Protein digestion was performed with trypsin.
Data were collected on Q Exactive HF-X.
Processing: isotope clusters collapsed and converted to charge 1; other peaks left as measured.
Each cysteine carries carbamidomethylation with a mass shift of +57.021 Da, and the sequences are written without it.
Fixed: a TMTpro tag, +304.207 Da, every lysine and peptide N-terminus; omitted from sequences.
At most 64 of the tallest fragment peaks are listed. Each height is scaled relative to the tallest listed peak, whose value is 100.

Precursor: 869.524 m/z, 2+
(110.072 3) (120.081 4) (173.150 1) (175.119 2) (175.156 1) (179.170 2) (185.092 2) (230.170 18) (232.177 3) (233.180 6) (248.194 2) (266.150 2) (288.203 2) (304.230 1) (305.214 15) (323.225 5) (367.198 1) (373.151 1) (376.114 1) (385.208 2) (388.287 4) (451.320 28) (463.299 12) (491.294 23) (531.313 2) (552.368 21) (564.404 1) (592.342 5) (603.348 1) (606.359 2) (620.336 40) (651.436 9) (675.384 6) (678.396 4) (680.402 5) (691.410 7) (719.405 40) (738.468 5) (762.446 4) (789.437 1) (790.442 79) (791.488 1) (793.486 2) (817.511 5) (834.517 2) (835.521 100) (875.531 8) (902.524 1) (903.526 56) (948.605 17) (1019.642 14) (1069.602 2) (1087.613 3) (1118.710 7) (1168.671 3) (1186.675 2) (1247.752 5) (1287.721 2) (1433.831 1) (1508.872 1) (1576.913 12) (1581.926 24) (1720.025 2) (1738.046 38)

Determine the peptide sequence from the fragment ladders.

Converting the precursor at m/z 869.524 (2+) to neutral mass gives 1737.033 Da.

Reading the y ions from the C-terminus, with water plus a proton (19.018) as the start:
y1 451.320: +432.302 = K(+304.21)
y2 552.368: +101.048 = T
y3 651.436: +99.068 = V
y4 738.468: +87.032 = S
y5 835.521: +97.053 = P
y6 948.605: +113.084 = L/I
y7 1019.642: +71.037 = A
y8 1118.710: +99.068 = V
y9 1247.752: +129.042 = E
Spacing between the final y ion and MH+: 490.29 = W with the terminal +304.21

For the b series, read from the N-terminus and start from a proton (1.007):
b1 491.294: +490.287 = W with the terminal +304.21
b2 620.336: +129.042 = E
b3 719.405: +99.069 = V
b4 790.442: +71.037 = A
b5 903.526: +113.084 = L/I
b7 1087.613: +184.087 = possibly P + S
b8 1186.675: +99.062 = V
b9 1287.721: +101.046 = T
Beyond the last b ion, up to the whole peptide (MH+, less water): 432.31 = K(+304.21)

This spectrum was matched to WEVALPSVTK, which has a computed mass of 1737.032 Da. The masses do not tell L from I, so that choice is not read from the ladders.

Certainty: 99%
Explained peaks:
185.092,int PS
305.214,cleaved tag
385.208,int PSVT
451.320,y1
463.299,a1
491.294,b1
552.368,y2
592.342,a2
620.336,b2
651.436,y3
691.410,a3
719.405,b3
738.468,y4
762.446,a4
790.442,b4
817.511,y5-18
835.521,y5
875.531,a5
903.526,b5
948.605,y6
1019.642,y7
1069.602,b7-18
1087.613,b7
1118.710,y8
1168.671,b8-18
1186.675,b8
1247.752,y9
1287.721,b9
1738.046,parent